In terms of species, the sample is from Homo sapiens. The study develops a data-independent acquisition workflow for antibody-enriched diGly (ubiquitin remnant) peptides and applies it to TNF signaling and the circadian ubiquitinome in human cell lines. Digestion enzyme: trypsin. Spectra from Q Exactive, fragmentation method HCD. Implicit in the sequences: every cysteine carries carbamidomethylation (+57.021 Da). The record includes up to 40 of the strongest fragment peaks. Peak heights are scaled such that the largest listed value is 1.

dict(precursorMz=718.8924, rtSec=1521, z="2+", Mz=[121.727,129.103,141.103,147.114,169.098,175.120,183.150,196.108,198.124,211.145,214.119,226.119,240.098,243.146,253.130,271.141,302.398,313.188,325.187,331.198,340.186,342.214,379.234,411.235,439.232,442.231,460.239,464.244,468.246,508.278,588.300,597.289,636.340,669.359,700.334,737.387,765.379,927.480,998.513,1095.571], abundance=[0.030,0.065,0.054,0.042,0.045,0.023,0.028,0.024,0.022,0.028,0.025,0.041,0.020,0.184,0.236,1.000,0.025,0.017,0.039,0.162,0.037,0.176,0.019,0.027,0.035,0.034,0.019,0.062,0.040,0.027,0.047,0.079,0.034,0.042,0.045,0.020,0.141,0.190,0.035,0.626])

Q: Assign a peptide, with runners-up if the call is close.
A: VK[GG]PAPIEQEPSK
Assignment confidence: very strong
Also possible: none close

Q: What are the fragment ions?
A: 147.114 is y1, 331.198 is y3, 460.239 is y4, 588.300 is y5, 927.480 is y8, 464.244 is y8²⁺, 998.513 is y9, 1095.571 is y10, 669.359 is y11²⁺, 342.214 is b2, 129.103 is y1-H2O, 313.188 is y3-H2O, 442.231 is y4-H2O, 325.187 is b2-NH3, 340.186 is PIE internal, 379.234 is PAPI internal, 411.235 is K[GG]PA internal, 468.246 is PIEQ internal, 508.278 is PAPIE internal, 597.289 is PIEQE internal, 636.340 is PAPIEQ internal

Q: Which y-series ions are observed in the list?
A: y1, y3, y4, y5, y8, y9, y10 and y11.

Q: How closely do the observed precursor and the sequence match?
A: The expected m/z is 718.8908, making the error +2.2 ppm.

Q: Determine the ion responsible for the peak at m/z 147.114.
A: mz=147.114; ion=y1; description=the last residue (K), charge 1+